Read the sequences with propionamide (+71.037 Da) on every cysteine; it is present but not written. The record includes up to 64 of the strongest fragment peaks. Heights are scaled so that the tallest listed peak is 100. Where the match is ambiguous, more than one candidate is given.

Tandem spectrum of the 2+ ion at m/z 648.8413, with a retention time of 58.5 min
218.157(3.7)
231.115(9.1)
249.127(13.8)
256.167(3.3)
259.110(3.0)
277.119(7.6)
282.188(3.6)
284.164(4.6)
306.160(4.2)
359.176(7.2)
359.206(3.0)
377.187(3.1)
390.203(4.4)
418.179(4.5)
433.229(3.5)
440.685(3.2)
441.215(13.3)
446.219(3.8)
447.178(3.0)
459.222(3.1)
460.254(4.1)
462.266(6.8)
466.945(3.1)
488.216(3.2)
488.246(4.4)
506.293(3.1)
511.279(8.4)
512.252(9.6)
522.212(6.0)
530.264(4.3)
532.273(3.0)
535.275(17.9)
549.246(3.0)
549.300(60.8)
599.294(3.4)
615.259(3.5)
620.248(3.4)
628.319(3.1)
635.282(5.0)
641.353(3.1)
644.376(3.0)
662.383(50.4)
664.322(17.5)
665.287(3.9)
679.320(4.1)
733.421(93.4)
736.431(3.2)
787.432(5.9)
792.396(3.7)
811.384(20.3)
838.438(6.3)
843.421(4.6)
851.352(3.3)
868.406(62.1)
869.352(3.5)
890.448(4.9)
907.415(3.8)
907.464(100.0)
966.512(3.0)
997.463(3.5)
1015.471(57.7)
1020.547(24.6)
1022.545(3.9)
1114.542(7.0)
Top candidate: EFICALSVTSR - very strong
Molecular formula: C56H93N15O18S
Precursor mass error: +10.5 ppm
Bond coverage: 6 of 10
Source protein: Hippocalcin-like protein 4 (HPCAL4, Q9UM19)
Species: Homo sapiens
Interpreted peaks:
  249.127 a2
  259.110 b2-H2O
  277.119 b2
  359.176 internal-ICA
  390.203 b3
  462.266 y4
  532.273 y5-NH3
  549.300 y5
  635.282 b5
  644.376 y6-H2O
  662.383 y6
  733.421 y7
  890.448 y8-NH3
  907.464 y8
  1020.547 y9

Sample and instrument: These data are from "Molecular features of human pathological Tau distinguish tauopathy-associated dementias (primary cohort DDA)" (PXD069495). Sampled organism(s): Homo sapiens. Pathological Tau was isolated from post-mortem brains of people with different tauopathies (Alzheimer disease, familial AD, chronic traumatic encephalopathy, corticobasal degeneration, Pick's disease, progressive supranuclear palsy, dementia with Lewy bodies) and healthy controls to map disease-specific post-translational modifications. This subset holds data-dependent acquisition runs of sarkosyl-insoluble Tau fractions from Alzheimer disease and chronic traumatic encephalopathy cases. Cortex homogenised, sarkosyl-insoluble fraction isolated by ultracentrifugation, FASP trypsin digestion with acrylamide alkylation, C18 desalting; nanoElute C18 90 min gradient on timsTOF Pro in DDA-PASEF mode. Recorded for this sample: material: cerebral cortex; clinical group: Alzheimer disease; extract: sarkosyl-insoluble fraction. Digestion enzyme: trypsin. Acquisition was done on timsTOF Pro.